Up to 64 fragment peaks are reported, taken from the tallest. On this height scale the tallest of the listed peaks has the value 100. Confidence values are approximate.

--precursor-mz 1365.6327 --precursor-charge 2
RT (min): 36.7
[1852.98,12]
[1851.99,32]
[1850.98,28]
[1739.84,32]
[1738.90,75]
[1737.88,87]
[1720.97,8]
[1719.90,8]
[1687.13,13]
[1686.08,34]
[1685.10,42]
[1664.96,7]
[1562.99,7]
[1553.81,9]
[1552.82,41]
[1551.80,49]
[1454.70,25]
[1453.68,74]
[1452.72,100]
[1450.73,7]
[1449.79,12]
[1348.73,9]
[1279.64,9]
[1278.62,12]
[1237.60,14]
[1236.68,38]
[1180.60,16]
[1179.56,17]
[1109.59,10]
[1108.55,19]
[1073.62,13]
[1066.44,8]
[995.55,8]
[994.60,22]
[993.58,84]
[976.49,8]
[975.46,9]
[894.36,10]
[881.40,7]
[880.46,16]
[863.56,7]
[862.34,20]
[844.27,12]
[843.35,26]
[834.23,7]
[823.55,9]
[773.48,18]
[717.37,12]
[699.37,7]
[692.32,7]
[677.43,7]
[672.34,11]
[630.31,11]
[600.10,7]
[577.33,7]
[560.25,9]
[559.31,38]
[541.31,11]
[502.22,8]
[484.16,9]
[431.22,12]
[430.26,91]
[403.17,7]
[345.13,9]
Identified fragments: y(4) 430.26 | y(4)+i 431.22 | b(5)-18 484.16 | b(5) 502.22 | y(5)-18 541.31 | y(5) 559.31 | y(5)+i 560.25 | b(6) 630.31 | y(6) 672.34 | b(7)-18 699.37 | b(7) 717.37 | y(7) 773.48 | b(8)-18 862.34 | b(8) 880.46 | b(8)+i 881.40 | b(9)-18 or y(9)-18 975.46 | y(9) 993.58 | y(9)+i 994.60 | y(10) 1108.55 | y(10)+i 1109.59 | b(10) or y(11) 1179.56 | y(12) 1236.68 | y(12)+i 1237.60 | b(11) 1278.62 | b(11)+i 1279.64 | b(12)-17 or y(13)-17 1348.73 | y(14) 1452.72 | y(14)+i 1453.68 | y(15) 1551.80 | y(15)+i 1552.82 | y(16)-18 or b(16)-18 1719.90 | y(16) 1737.88 | y(16)+i 1738.90 | y(17) 1850.98 | y(17)+i 1851.99
Putative IDs:
1. AVDSEQSYIWVSEGADGYTIEPGTR - 0.99
Modified residues: none; Formula: C119H176N30O44; Calculated mass: 2729.2457 Da; Error: +1.9 ppm; Order not fixed by the main ion series: A1-E5, S12-E13, G14-A15, G17-Y18, P22-R25

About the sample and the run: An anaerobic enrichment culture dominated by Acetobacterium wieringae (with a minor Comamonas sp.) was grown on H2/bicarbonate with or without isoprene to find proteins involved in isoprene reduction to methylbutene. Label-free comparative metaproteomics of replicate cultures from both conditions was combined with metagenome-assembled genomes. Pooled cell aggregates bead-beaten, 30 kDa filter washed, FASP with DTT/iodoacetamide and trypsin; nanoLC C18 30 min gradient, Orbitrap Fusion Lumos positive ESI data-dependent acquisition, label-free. The sample: organism: enrichment culture (Acetobacterium wieringae and Comamonas sp.); material: cells; medium: H2/bicarbonate minimal medium; treatment: no isoprene; time: 10 days. Digestion enzyme: trypsin. Measured on Orbitrap Fusion Lumos (HCD). Fragment tolerance: 0.5 m/z.